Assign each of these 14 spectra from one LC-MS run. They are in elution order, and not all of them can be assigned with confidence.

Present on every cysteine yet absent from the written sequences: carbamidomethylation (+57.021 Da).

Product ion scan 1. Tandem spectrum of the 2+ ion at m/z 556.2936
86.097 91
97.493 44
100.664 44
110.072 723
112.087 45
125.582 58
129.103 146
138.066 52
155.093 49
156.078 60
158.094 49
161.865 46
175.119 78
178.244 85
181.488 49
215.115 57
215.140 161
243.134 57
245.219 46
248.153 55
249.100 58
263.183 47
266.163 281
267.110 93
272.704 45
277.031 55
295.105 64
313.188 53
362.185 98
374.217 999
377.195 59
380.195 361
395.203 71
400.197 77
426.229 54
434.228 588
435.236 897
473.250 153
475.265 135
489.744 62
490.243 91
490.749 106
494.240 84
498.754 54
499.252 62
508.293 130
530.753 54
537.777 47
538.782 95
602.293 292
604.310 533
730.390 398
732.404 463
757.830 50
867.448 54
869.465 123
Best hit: LEHKETAAGR
Confidence: almost certain, 99%
Calculated monoisotopic mass: 1110.5782 Da
Error: -5.0 ppm
Cleavages seen: 6 of 9
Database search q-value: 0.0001
Matched peaks:
y1: 175.119
y4: 374.217
y5: 475.265
y6: 604.310
y7: 732.404
y8: 869.465
y8²⁺: 435.236
b2: 243.134
b3: 380.195
b4: 508.293
y1-NH3: 158.094
y2-NH3: 215.115
y8-H2O²⁺: 426.229
y9-H2O²⁺: 490.749
b3-H2O: 362.185
a2: 215.140
int EH-H2O: 249.100
int HK: 266.163
int EH: 267.110
int EHK-H2O: 377.195
int EHK: 395.203
imm L/I: 86.097
imm H: 110.072
imm R-NH3: 112.087

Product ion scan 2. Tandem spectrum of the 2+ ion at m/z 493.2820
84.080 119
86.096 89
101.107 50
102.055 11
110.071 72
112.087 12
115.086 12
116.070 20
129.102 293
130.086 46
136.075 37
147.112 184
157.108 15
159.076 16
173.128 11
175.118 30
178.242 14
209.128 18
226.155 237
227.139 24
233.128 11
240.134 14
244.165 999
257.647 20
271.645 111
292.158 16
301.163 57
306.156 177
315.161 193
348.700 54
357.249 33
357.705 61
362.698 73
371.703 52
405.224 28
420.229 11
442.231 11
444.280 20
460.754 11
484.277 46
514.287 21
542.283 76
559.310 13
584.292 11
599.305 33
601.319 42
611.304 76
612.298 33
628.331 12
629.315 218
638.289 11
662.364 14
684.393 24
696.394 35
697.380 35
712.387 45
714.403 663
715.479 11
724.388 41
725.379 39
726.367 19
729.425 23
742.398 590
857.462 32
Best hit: RTFHSLPK
Confidence: almost certain, 99%
Calculated monoisotopic mass: 984.5505 Da
Error: -1.1 ppm
Cleavages seen: 5 of 7
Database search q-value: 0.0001
Matched peaks:
y1: 147.112
y2: 244.165
y3: 357.249
y4: 444.280
b3: 405.224
b4: 542.283
b4²⁺: 271.645
b5: 629.315
b5²⁺: 315.161
b6: 742.398
b6²⁺: 371.703
b7²⁺: 420.229
y1-H2O: 129.102
y1-NH3: 130.086
y2-H2O: 226.155
y2-NH3: 227.139
b5-H2O: 611.304
b5-H2O²⁺: 306.156
b6-H2O: 724.388
b6-H2O²⁺: 362.698
a4: 514.287
a5: 601.319
a6: 714.403
parent-H2O²⁺: 484.277
imm K-NH3: 84.080
imm L/I: 86.096
imm K: 101.107
imm H: 110.071
imm R-NH3: 112.087

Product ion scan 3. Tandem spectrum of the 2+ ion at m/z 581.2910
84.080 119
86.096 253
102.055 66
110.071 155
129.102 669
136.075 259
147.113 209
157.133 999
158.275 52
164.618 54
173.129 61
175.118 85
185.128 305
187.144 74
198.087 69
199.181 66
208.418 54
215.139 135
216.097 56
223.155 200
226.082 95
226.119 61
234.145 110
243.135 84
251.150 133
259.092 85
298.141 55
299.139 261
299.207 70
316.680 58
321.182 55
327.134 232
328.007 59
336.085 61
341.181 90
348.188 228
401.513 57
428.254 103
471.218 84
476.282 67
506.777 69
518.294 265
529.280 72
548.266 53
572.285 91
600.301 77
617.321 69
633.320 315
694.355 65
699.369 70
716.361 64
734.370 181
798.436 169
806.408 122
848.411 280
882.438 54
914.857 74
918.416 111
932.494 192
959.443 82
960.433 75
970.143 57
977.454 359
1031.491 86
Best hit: AIENTDGINSK
Confidence: almost certain, 99%
Calculated monoisotopic mass: 1160.5673 Da
Error: +0.1 ppm
Cleavages seen: 8 of 10
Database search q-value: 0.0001
Matched peaks:
y1: 147.113
y2: 234.145
y3: 348.188
y5: 518.294
y6: 633.320
y7: 734.370
y8: 848.411
y9: 977.454
b2: 185.128
y1-H2O: 129.102
y7-H2O: 716.361
y9-H2O: 959.443
y9-NH3: 960.433
a2: 157.133
parent-H2O²⁺: 572.285
int NT-H2O: 198.087
int IE-CO: 215.139
int NT: 216.097
int IE: 243.135
imm K-NH3: 84.080
imm L/I: 86.096
imm E: 102.055

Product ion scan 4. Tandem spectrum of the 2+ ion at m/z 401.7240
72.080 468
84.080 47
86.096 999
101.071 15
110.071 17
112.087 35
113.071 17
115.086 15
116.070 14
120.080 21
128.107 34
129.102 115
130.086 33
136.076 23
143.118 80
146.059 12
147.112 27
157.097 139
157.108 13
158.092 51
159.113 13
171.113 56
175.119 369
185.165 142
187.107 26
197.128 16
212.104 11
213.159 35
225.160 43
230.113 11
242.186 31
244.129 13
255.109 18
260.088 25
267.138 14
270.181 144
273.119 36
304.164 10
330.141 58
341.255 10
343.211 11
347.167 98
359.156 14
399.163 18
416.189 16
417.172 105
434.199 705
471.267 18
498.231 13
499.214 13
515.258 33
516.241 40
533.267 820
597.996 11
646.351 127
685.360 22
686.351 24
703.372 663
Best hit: VGIVSGDR
Confidence: almost certain, 99%
Calculated monoisotopic mass: 801.4345 Da
Error: -1.3 ppm
Cleavages seen: 6 of 7
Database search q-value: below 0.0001
Matched peaks:
y1: 175.119
y3: 347.167
y4: 434.199
y5: 533.267
y5²⁺: 267.138
y6: 646.351
y7: 703.372
b2: 157.097
b3: 270.181
y1-H2O: 157.108
y1-NH3: 158.092
y2-NH3: 273.119
y3-NH3: 330.141
y4-H2O: 416.189
y4-NH3: 417.172
y5-H2O: 515.258
y5-NH3: 516.241
y7-H2O: 685.360
y7-NH3: 686.351
a2: 129.102
a3: 242.186
int GI-CO: 143.118
int VS-CO: 159.113
int GI: 171.113
int IV-CO: 185.165
int VS: 187.107
int IV: 213.159
int VSG: 244.129
int SGD: 260.088
int VSGD: 359.156
imm V: 72.080
imm L/I: 86.096
imm R-NH3: 112.087

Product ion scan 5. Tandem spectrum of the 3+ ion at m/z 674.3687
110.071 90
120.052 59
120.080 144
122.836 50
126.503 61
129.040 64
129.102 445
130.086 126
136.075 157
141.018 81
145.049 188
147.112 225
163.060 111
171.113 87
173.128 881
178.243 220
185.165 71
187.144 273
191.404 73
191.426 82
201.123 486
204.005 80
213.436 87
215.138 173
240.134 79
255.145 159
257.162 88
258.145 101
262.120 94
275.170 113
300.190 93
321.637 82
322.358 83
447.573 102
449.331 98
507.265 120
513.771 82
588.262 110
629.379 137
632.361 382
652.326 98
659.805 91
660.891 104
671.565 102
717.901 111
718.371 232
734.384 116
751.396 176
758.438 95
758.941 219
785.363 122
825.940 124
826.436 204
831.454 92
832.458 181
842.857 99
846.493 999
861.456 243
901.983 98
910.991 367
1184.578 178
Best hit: SIVATDDKKQAIVTFEQK
Confidence: highly likely, 90%
Calculated monoisotopic mass: 2020.0841 Da
Error: +0.1 ppm
Cleavages seen: 8 of 17
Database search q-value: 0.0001
Matched peaks:
y1: 147.112
y2: 275.170
y5: 652.326
y6: 751.396
y12²⁺: 717.901
y14²⁺: 825.940
y15²⁺: 861.456
y16²⁺: 910.991
b2: 201.123
b3: 300.190
y1-H2O: 129.102
y1-NH3: 130.086
y2-H2O: 257.162
y2-NH3: 258.145
y16-H2O²⁺: 901.983
a2: 173.128
imm F: 120.080
y14²⁺+i: 826.436

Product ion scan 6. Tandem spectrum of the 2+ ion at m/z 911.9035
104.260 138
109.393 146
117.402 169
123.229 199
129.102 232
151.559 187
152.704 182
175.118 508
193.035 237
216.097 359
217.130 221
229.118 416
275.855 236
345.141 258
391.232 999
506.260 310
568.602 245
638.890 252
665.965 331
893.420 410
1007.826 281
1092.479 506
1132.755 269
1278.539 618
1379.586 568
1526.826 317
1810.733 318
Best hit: LDSQTGEAEEQEDPFK
Confidence: highly likely, 90%
Calculated monoisotopic mass: 1821.7905 Da
Error: +1.1 ppm
Cleavages seen: 6 of 15
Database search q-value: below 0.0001
Matched peaks:
y3: 391.232
y4: 506.260
y9: 1092.479
y11: 1278.539
y12: 1379.586
b2: 229.118
y1-H2O: 129.102

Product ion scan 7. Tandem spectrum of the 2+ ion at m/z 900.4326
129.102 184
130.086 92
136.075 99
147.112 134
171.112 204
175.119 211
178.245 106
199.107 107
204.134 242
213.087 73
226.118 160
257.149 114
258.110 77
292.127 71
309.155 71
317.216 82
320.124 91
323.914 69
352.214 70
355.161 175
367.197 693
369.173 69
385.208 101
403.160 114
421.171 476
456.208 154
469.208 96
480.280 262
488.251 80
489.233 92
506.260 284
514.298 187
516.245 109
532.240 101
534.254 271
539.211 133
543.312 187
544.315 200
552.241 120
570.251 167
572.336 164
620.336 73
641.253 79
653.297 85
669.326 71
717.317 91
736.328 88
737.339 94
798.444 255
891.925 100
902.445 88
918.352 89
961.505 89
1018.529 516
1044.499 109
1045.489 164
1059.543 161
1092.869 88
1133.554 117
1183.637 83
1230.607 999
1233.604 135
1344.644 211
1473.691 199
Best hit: TPQENPDGYAVNPIER
Confidence: almost certain, 99%
Calculated monoisotopic mass: 1798.8486 Da
Error: +1.1 ppm
Cleavages seen: 10 of 15
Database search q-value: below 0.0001
Matched peaks:
y1: 175.119
y4: 514.298
y7: 798.444
y8: 961.505
y9: 1018.529
y10: 1133.554
y11: 1230.607
y12: 1344.644
y13: 1473.691
b2: 199.107
b4: 456.208
b5: 570.251
b3-H2O: 309.155
b5-H2O: 552.241
a2: 171.112
parent-NH3²⁺: 891.925
int GYA: 292.127
int PQE: 355.161
imm Y: 136.075

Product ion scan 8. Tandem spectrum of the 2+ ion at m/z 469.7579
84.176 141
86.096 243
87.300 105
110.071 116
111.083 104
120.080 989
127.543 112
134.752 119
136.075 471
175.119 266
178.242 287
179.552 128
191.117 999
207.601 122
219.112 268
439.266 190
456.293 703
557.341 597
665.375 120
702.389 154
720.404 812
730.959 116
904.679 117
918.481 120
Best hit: AFYTPLAR
Confidence: almost certain, 99%
Calculated monoisotopic mass: 937.5022 Da
Error: -1.0 ppm
Cleavages seen: 4 of 7
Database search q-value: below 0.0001
Matched peaks:
y1: 175.119
y4: 456.293
y5: 557.341
y6: 720.404
b2: 219.112
y4-NH3: 439.266
y6-H2O: 702.389
a2: 191.117
imm L/I: 86.096
imm F: 120.080
imm Y: 136.075

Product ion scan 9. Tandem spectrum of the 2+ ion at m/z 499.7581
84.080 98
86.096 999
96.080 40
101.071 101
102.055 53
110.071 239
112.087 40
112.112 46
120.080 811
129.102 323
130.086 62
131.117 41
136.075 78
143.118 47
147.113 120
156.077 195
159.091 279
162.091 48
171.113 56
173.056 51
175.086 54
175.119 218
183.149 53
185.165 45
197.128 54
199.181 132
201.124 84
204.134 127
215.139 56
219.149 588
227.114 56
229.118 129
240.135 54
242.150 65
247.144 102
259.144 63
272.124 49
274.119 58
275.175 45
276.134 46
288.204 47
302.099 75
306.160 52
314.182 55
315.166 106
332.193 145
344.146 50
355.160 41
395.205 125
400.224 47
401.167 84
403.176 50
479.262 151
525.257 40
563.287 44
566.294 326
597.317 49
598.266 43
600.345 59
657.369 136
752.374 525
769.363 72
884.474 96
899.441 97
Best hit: VFWSFQGK
Confidence: almost certain, 99%
Calculated monoisotopic mass: 997.5022 Da
Error: -0.5 ppm
Cleavages seen: 7 of 7
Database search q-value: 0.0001
Matched peaks:
y1: 147.113
y2: 204.134
y3: 332.193
y4: 479.262
y4²⁺: 240.135
y5: 566.294
y6: 752.374
y7: 899.441
b2: 247.144
y1-H2O: 129.102
y1-NH3: 130.086
y3-H2O: 314.182
y3-NH3: 315.166
a2: 219.149
int WS: 274.119
int FQ: 276.134
imm K-NH3: 84.080
imm Q: 101.071
imm F: 120.080
imm W: 159.091

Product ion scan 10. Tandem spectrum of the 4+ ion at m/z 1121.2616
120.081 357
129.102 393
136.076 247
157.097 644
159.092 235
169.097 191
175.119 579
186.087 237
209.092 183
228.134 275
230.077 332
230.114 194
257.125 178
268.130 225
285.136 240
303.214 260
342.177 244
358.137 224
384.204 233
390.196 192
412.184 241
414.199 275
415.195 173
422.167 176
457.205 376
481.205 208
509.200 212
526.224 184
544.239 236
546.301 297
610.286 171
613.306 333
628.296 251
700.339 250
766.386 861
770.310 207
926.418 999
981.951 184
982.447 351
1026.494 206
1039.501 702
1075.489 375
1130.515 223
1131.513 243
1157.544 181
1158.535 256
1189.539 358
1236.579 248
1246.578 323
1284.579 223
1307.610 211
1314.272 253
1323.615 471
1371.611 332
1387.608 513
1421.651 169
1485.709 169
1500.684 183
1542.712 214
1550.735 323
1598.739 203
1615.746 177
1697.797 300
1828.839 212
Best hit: VGANDSPTSQVDNDNKYWITQGQAM[+15.9949]FNLSNMLCGYNEKR
Confidence: more likely than not, 80%
Other possibilities: VGANDSPTSQVDNDNKYWITQGQAMFNLSNM[+15.9949]LCGYNEKR - less likely, 10%
The site of the modification is ambiguous.
Organism: Prevotella intermedia
Matched peaks, assuming the first:
y1: 175.119
y2: 303.214
y4: 546.301
y6: 766.386
y7: 926.418
y8: 1039.501
y10: 1284.579
y11: 1371.611
y13: 1598.739
y16²⁺: 982.447
y20²⁺: 1189.539
b2: 157.097
b3: 228.134
b4: 342.177
b5: 457.205
b6: 544.239
y15-CH4SO: 1828.839
y20-CH4SO²⁺: 1157.544
b6-H2O: 526.224
b21-H2O²⁺: 1158.535
a2: 129.102
int AN: 186.087
int ND: 230.077
int TQ: 230.114
int GQA: 257.125
int GAND: 358.137
int PTSQ: 414.199
int TQGQ: 415.195
int PTSQVD: 628.296
imm F: 120.081
imm Y: 136.076
imm W: 159.092

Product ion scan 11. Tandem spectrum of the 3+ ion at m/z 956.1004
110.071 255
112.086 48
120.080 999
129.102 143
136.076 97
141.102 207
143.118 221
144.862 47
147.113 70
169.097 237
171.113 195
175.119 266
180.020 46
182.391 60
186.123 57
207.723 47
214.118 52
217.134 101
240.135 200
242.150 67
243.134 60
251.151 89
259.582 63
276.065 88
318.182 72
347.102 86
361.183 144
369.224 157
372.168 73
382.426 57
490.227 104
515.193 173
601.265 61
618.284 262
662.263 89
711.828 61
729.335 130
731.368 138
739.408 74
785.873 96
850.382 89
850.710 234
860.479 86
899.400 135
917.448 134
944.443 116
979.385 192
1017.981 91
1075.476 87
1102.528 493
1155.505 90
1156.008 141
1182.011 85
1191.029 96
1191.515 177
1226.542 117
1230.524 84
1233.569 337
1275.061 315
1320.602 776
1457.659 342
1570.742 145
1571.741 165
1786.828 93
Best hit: GIFPAACDFTTDLHSMGQWIQEGER
Confidence: almost certain, 99%
Calculated monoisotopic mass: 2865.2850 Da
Error: -2.0 ppm
Cleavages seen: 20 of 24
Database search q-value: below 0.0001
Organism: Prevotella intermedia
Matched peaks:
y1: 175.119
y3: 361.183
y4: 490.227
y5: 618.284
y6: 731.368
y7: 917.448
y9: 1102.528
y10: 1233.569
y11: 1320.602
y12: 1457.659
y12²⁺: 729.335
y13: 1570.742
y13²⁺: 785.873
y15: 1786.828
y16²⁺: 944.443
y17²⁺: 1017.981
y18²⁺: 1075.476
y19²⁺: 1155.505
y20²⁺: 1191.029
y21²⁺: 1226.542
y22²⁺: 1275.061
y22³⁺: 850.382
y23³⁺: 899.400
b2: 171.113
b3: 318.182
y5-NH3: 601.265
y20-H2O²⁺: 1182.011
a2: 143.118
int PA-CO: 141.102
int PA: 169.097
int PAA: 240.135
int IQ: 242.150
int LH: 251.151
int CD: 276.065
int ACD: 347.102
int GQW: 372.168
int PAACD: 515.193
int PAACDF: 662.263
imm H: 110.071
imm R-NH3: 112.086
imm F: 120.080
y22³⁺+i: 850.710
y19²⁺+i: 1156.008
y13+i: 1571.741

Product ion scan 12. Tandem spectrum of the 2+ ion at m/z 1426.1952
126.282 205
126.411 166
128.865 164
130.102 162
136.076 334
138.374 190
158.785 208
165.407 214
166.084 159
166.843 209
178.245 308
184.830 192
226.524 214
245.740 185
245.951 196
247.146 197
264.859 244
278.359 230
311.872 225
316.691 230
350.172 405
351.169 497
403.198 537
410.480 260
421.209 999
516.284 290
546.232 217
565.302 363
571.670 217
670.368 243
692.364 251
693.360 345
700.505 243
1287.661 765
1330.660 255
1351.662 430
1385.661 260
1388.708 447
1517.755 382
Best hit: SVYALYGFQQIETPAM[+15.9949]ETLQTLM[+15.9949]GK
Confidence: highly likely, 90%
Calculated monoisotopic mass: 2850.3820 Da
Error: -2.1 ppm
Cleavages seen: 6 of 24
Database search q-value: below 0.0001
Organism: Prevotella intermedia
Matched peaks:
y3: 351.169
y5: 565.302
y6: 693.360
y12: 1351.662
b3: 350.172
b4: 421.209
y12-CH4SO: 1287.661
y13-CH4SO: 1388.708
y14-CH4SO: 1517.755
b4-H2O: 403.198
b5-H2O: 516.284
imm Y: 136.076

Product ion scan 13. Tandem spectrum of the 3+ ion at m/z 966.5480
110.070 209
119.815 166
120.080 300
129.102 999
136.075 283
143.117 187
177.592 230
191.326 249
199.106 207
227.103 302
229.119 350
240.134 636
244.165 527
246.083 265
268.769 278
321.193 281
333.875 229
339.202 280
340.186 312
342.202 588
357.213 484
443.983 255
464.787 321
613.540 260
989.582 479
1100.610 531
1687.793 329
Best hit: EKVEIVPELATLSEEKIPFLQFLPK
Confidence: about even, 60%
Matched peaks:
y2: 244.165
y8: 989.582
y19²⁺: 1100.610
b3: 357.213
y1-H2O: 129.102
b2-H2O: 240.134
b3-H2O: 339.202
b3-NH3: 340.186
int VEI: 342.202
imm F: 120.080

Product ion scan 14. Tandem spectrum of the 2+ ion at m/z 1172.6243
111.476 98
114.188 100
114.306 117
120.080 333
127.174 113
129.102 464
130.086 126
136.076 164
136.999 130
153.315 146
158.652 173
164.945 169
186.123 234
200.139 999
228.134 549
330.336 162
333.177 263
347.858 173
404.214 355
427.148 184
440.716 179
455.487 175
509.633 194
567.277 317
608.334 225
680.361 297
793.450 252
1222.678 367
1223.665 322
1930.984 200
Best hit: NIFDGTLFTIGATSIILYAGKE
Confidence: highly likely, 90%
Calculated monoisotopic mass: 2343.2362 Da
Error: -0.9 ppm
Cleavages seen: 6 of 21
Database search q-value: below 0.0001
Matched peaks:
y3: 333.177
y4: 404.214
y5: 567.277
y6: 680.361
y7: 793.450
b2: 228.134
a2: 200.139
int GK: 186.123
imm F: 120.080
imm Y: 136.076

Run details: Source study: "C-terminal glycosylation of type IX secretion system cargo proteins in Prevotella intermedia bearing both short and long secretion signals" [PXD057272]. Species: Prevotella intermedia ATCC 25611 = DSM 20706. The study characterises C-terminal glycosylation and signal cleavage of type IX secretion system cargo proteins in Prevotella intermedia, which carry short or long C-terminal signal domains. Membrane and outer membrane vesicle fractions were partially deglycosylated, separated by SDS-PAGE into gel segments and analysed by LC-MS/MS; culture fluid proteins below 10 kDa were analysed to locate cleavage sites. The sample: strain: ATCC 25611; medium: brain-heart infusion and tryptic soy broth with hemin, vitamin K and cysteine; time: 24 h growth. Proteins were subjected to digestion with trypsin. Tandem mass spectra were obtained on Orbitrap Fusion Lumos.